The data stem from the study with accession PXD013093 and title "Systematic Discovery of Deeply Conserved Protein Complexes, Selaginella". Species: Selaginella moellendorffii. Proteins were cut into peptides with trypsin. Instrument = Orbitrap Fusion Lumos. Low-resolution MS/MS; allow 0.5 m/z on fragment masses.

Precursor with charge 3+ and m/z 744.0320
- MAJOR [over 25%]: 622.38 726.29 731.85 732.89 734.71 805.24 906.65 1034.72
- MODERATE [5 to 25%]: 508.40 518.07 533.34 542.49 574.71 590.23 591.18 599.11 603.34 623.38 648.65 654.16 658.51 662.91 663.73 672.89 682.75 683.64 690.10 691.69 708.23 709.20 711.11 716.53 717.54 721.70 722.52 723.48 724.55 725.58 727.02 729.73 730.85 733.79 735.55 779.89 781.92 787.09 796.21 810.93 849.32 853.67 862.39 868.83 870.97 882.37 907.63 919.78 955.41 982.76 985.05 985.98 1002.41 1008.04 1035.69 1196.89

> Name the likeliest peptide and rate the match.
{"FLGHNGEINTLQGNLNWM(+15.99)R": "confident"}

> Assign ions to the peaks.
y3 508.40, b10-H2O^2 533.34, b10^2 542.49, y9^2 574.71, b11^2 599.11, y4 622.38, y4 isotope 623.38, b12^2 662.91, b13^2 691.69, y5-H2O 717.54, b15^2 805.24, b16^2 862.39, y7 906.65, y7 isotope 907.63, b17^2 955.41, b9 982.76, y8 1034.72, y8 isotope 1035.69, b11 1196.89

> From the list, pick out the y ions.
y3, y4, y7, y8 and y9.

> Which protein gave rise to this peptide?
glutamate synthase (ferredoxin) (SELMODRAFT_155359, D8SHF8), residues 201 to 219 (other genes whose proteins hold it: 1).

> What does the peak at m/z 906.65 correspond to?
m/z 906.65: y7, the last 7 residues (GNLNWMR), charge 1+.

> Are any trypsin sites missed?
Missed sites: 0.